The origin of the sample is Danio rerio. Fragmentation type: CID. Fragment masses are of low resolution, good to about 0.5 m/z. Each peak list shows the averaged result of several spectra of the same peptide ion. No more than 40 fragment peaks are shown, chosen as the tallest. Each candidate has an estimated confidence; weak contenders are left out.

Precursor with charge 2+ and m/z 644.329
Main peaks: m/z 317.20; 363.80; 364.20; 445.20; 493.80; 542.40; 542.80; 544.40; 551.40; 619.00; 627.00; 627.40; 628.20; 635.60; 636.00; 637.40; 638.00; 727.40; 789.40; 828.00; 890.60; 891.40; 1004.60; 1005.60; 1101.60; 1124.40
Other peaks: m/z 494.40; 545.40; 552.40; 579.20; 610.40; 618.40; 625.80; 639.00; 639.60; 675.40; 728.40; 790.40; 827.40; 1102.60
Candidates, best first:
  WPNTNMVQAVK 99%
PTMs: none
Molecular formula: C57H90N16O16S
Monoisotopic mass: 1286.6441 Da
From protein: ES1 protein, mitochondrial (es1, Q90257)
Protein's organism: Danio rerio
Order not shown by the fragments: A9-K11
Peaks accounted for: 317.20 is y3 | 445.20 is y4 | 544.40 is y5 | 551.40 is y10^2+ | 635.60 is prec-18^2+ | 675.40 is y6 | 727.40 is b6-17 | 789.40 is y7 | 790.40 is y7 iso1 | 890.60 is y8 | 1004.60 is y9 | 1005.60 is y9 iso1 | 1101.60 is y10 | 1102.60 is y10 iso1